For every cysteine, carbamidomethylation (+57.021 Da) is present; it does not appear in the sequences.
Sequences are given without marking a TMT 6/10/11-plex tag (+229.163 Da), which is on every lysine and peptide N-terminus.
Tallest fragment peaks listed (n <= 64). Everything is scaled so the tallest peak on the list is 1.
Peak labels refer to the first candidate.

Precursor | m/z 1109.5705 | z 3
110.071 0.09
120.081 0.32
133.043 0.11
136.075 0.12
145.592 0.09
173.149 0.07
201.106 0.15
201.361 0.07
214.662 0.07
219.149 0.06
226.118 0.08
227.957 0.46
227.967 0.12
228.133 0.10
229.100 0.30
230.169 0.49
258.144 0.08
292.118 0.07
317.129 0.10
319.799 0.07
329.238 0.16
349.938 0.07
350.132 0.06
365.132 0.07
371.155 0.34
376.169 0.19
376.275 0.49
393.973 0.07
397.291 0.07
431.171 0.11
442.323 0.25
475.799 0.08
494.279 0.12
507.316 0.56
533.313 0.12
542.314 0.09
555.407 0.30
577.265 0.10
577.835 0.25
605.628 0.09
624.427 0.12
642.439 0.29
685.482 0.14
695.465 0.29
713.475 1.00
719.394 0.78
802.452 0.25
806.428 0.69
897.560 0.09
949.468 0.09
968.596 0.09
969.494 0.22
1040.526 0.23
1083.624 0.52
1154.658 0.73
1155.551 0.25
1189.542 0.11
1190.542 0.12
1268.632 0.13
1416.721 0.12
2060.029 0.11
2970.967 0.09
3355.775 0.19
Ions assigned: b5 (713.475), y4 (719.394), b10 (1154.658), y5 (806.428), y2 (507.316), b9 (1083.624), y1 (376.275), intact tag (230.169), PSAD internal (371.155), immonium F (120.081), PM internal (229.100), b3 (555.407), b5-H2O (695.465), b4 (642.439), y8 (1155.551), b2 (442.323), y7 (1040.526), y6 (969.494), PMF internal (376.169), b1 (329.238), PM-CO internal (201.106), a5 (685.482), y9 (1268.632), immonium Y (136.075), b4-H2O (624.427), immonium C(cam) (133.043), CGVN internal (431.171), VCG internal (317.129), NL internal (228.133), b7 (897.560), b8 (968.596), DAY internal (350.132)
Putative IDs:
#1 VIISAPSADAPMFVCGVNLDAYSPDMK (0.99)
Modified residues: only the fixed ones
Formula: C142[13C]8H238N32[15N]2O44S3
Calculated monoisotopic mass: 3325.6802 Da
Intensity explained: 73%
Measured neutral mass: 3325.690 Da
Order not fixed by the main ion series: P6-S7, P11-N18, P24-D25

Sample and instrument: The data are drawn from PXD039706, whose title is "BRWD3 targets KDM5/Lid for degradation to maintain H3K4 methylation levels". The biological material was derived from Drosophila melanogaster. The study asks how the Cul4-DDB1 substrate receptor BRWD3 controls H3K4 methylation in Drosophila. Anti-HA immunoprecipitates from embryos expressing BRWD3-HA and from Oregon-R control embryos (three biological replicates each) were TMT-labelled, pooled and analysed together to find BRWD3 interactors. Sample details: material: embryos; time: 18-24 h after egg laying; extract: anti-HA immunoprecipitation; mixed conditions: BRWD3-HA IP and Oregon-R control IP, 3 replicates each. Protease used: trypsin. MS2 spectra: HCD, acquired on Orbitrap Fusion.